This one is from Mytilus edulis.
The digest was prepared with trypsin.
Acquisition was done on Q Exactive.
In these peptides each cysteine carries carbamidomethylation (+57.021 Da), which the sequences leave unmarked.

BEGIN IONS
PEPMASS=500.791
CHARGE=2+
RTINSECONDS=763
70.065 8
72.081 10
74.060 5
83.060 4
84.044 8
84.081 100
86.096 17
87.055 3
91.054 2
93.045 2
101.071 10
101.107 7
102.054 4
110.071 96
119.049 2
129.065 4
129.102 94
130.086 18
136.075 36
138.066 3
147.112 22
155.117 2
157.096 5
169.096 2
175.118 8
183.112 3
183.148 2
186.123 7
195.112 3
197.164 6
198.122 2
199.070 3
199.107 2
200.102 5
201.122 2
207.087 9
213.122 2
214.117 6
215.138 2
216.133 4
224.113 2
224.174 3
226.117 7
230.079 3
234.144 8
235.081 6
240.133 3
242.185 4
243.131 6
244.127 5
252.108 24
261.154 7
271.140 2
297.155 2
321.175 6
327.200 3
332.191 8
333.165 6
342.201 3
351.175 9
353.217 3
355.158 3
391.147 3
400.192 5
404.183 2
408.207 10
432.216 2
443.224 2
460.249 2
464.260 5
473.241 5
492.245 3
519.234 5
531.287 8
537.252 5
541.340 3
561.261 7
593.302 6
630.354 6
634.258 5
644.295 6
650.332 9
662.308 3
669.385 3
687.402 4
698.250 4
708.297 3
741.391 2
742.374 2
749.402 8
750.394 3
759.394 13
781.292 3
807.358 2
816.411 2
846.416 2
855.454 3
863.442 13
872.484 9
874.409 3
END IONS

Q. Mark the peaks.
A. 147.112 y1 +K | 261.154 y2 +N | 332.191 y3 +A | 460.249 y4 +Q | 531.287 y5 +A | 630.354 y6 +V | 759.394 y7 +E | 872.484 y8 +L | 242.185 b2 +KL | 669.385 b6 | 129.102 y1-H2O | 130.086 y1-NH3 | 244.127 y2-NH3 | 443.224 y4-NH3 | 741.391 y7-H2O | 742.374 y7-NH3 | 855.454 y8-NH3 | 224.174 b2-H2O | 353.217 b3-H2O | 101.107 a1 | 72.081 immonium V | 84.044 immonium E-H2O | 84.081 immonium K-NH3 | 86.096 immonium L/I | 87.055 immonium N | 101.071 immonium Q | 102.054 immonium E

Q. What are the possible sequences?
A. KLEVAQANK - 99%

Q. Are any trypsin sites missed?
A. It contains 1, located after K1.

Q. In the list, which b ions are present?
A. b2 and b6.